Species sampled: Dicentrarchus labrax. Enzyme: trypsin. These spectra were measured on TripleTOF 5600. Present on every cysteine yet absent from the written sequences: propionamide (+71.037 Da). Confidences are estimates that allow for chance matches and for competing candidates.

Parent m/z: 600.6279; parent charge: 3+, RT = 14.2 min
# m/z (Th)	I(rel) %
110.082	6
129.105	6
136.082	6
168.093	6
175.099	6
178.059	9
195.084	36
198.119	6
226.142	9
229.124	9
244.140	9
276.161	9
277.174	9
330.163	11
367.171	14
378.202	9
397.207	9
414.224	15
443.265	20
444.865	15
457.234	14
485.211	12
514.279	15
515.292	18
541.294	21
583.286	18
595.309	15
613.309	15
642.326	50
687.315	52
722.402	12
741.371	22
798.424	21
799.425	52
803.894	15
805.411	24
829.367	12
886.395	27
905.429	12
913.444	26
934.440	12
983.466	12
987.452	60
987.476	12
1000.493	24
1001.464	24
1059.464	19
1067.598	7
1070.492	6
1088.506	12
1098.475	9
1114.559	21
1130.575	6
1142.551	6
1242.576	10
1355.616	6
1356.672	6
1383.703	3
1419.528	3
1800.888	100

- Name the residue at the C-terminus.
  Arginine, i.e. R.

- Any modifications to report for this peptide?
  No modification to report.

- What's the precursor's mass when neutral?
  Taking the proton mass 1.00728 off the m/z and then multiplying by 3 gives 1798.862 Da.

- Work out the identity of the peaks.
  y2	276.161
y4	514.279
y5	642.326
y7	798.424
y8	913.444
y8(2+)	457.234
y9	1000.493
b2	195.084
b6	687.315
b10	1059.464
y9-17	983.466
int SIE	330.163
int QTH	367.171

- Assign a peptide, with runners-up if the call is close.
  GHYSIEISDGVQTHTR - 99%

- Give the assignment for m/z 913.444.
  At m/z 913.444: y8, corresponding to the last 8 residues (DGVQTHTR), charge 1+.

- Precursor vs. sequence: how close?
  Calc. m/z 600.6272, error +1.1 ppm.

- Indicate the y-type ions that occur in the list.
  y2, y4, y5, y7, y8 and y9.